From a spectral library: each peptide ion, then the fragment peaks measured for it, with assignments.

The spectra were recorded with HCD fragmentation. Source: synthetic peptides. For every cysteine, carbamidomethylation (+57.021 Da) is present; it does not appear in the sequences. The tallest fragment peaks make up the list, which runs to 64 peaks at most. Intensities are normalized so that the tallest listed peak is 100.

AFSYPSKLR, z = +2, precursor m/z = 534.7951
<pre>
120.081[10] [imm. F]
136.076[6] [imm. Y]
175.119[4] [y1]
191.118[45] [a2]
219.113[32] [b2]
223.108[7] [internal SY-CO]
235.107[1] [internal FS]
251.102[3] [internal SY]
288.134[15] [b3-H2O]
288.202[2] [y2]
300.695[16] [y5++]
306.145[26] [b3]
313.186[1] [internal PSK]
380.159[1]
382.227[14] [y6++]
406.176[2]
416.737[5] [y7-H2O++]
423.203[9]
425.743[30] [y7++]
441.213[5] [a4]
451.197[9] [b4-H2O]
469.207[1] [b4]
490.272[1] [y8-H2O++]
491.733[1]
499.277[23] [y8++]
503.331[5] [y4]
517.278[5]
525.791[20] [precursor-H2O++]
583.359[2] [y5-NH3]
600.383[100] [y5]
763.446[14] [y6]
832.468[1] [y7-H2O]
833.456[1] [y7-NH3]
850.478[56] [y7]
894.471[1] [b8]
</pre>
ID confidence: 0.99

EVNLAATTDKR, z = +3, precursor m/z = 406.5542
<pre>
115.087[9] [internal AA-CO]
120.081[2]
129.102[11]
130.086[3]
138.092[11]
141.102[4]
143.082[7] [internal AA]
145.097[4] [internal AT-CO]
147.113[2]
155.118[13]
156.102[6]
157.134[7] [internal LA-CO]
173.092[4] [internal AT]
175.119[30] [y1]
183.113[98]
185.091[2]
185.129[6] [internal LA]
200.139[40] [internal NL-CO]
201.123[38] [a2]
211.108[21] [b2-H2O]
214.118[5] [internal VN]
226.119[4]
228.134[15] [internal NL]
229.115[3] [b2]
240.134[3]
244.130[5] [internal DK]
251.143[2] [y4-H2O++]
254.149[4]
260.148[5] [y4++]
265.117[2]
279.653[2]
280.128[3]
282.145[10]
284.147[2]
286.187[6] [y2-NH3]
295.832[4]
299.172[7] [internal NLA]
301.666[4] [y5-H2O++]
303.214[100] [y2]
310.672[14] [y5++]
315.664[4]
319.167[4]
325.150[17] [b3-H2O]
328.180[2]
337.186[6] [y6-H2O++]
346.190[9] [y6++]
372.703[4] [y7-H2O++]
381.709[7] [y7++]
393.213[2]
401.214[3] [y3-NH3]
418.241[10] [y3]
519.288[18] [y4]
602.326[2] [y5-H2O]
603.313[3] [y5-NH3]
620.336[29] [y5]
673.363[5] [y6-H2O]
674.356[3]
691.373[29] [y6]
701.361[2]
744.398[3] [y7-H2O]
745.388[3] [y7-NH3]
762.410[30] [y7]
772.394[4]
885.479[2]
</pre>
ID confidence: 0.99

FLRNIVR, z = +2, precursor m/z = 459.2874
<pre>
112.087[4] [imm. R-NH3]
115.086[3]
120.081[24] [imm. F]
129.103[11]
147.113[6]
158.093[10] [y1-NH3]
175.119[87] [y1]
185.165[3]
203.056[3]
233.165[26] [a2]
234.144[3]
255.149[4]
257.161[6] [y2-NH3]
261.159[8] [b2]
272.175[13]
274.188[6] [y2]
300.171[3]
308.699[13]
309.144[15]
309.650[5]
322.697[5] [b5++]
329.213[4] [y5++]
354.184[3]
358.233[11]
372.233[2] [b6++]
377.243[5] [y6-NH3++]
385.755[4] [y6++]
387.155[2]
387.271[5] [y3]
400.236[3] [b3-NH3]
417.256[8] [b3]
428.264[3]
429.761[6]
430.753[4]
431.281[4]
431.727[15]
434.292[2]
438.275[10]
441.770[21]
442.760[4]
450.287[14] [precursor-H2O++]
450.776[100] [precursor-NH3++]
456.554[6]
462.045[6]
484.289[4] [y4-NH3]
501.315[21] [y4]
514.277[3] [b4-NH3]
520.229[3]
531.308[7] [b4]
594.397[4]
616.400[7]
617.280[25]
627.369[2] [b5-NH3]
640.389[35] [y5-NH3]
643.409[2]
644.390[26] [b5]
649.401[2]
683.428[3]
708.441[3]
715.459[18] [a6]
743.456[71] [b6]
753.471[16] [y6-NH3]
760.480[3]
761.466[8]
</pre>
ID confidence: 0.99

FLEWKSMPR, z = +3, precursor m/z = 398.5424
<pre>
102.055[2] [imm. E]
110.071[6]
112.075[2]
112.086[5] [imm. R-NH3]
115.086[3]
120.081[100] [imm. F]
128.106[2]
129.102[59]
129.113[2] [imm. R]
130.064[3]
130.086[8]
132.080[4]
136.076[10]
143.118[2]
147.113[11]
155.081[3]
155.117[3]
157.060[4]
157.108[3] [y1-H2O]
158.092[3] [y1-NH3]
159.092[20] [imm. W]
162.091[11]
170.060[3]
173.129[3]
175.119[15] [y1]
183.148[3]
187.086[2]
189.126[3]
215.139[5]
229.154[20]
233.165[10] [a2]
240.134[2]
242.186[2]
255.146[12] [y2-NH3]
270.123[5]
272.170[9] [y2]
276.985[4]
286.175[4]
288.134[3]
292.165[3]
294.178[3]
297.118[4]
298.154[6]
301.156[5] [y5-NH3++]
310.174[4]
367.236[2]
370.174[2]
370.901[2]
380.203[2]
381.262[3]
403.211[6] [y3]
438.272[3]
444.257[3]
462.271[2]
478.303[2]
490.243[35] [y4]
492.239[3]
564.346[2]
565.349[3]
618.338[16] [y5]
693.450[3]
804.423[6] [y6]
805.414[2]
856.520[3]
</pre>
ID confidence: 0.99

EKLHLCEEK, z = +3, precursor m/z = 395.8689
<pre>
110.071[3] [imm. H]
129.066[3]
129.102[21] [y1-H2O]
130.086[7] [y1-NH3]
132.081[2]
133.043[3] [imm. C(cam)]
147.113[7] [y1]
175.119[2]
193.132[3]
195.113[2]
222.123[2]
223.155[2] [internal LH-CO]
231.645[10]
240.134[7] [b2-H2O]
245.642[7] [b4-H2O++]
251.150[6] [internal LH]
258.145[8] [b2]
260.139[10]
274.122[2] [internal LC]
276.155[8] [y2]
288.134[3]
290.080[3] [internal CE]
332.171[2]
335.208[2]
339.660[4] [y5++]
347.179[4]
362.545[3]
368.200[4]
371.855[3]
382.199[3] [b6-H2O++]
383.862[2]
384.191[6]
385.256[13]
387.186[3] [y3-H2O]
389.866[100] [precursor-H2O+++]
405.198[2] [y3]
408.189[12] [y6++]
419.123[3] [internal CEE]
423.718[2]
432.722[4]
437.716[2]
441.270[2]
441.769[2]
446.721[8] [b7-H2O++]
450.275[38]
455.725[2] [b7++]
462.282[6]
464.731[15] [y7++]
490.277[14] [b4-H2O]
497.240[2]
502.238[2]
508.288[2] [b4]
511.242[3] [b8-H2O++]
515.294[6]
520.246[5] [b8++]
528.779[3] [y8++]
534.805[2]
543.314[27]
563.313[2]
565.229[15] [y4]
603.361[3] [b5-H2O]
678.312[11] [y5]
763.391[2] [b6-H2O]
892.439[2] [b7-H2O]
</pre>
ID confidence: 0.99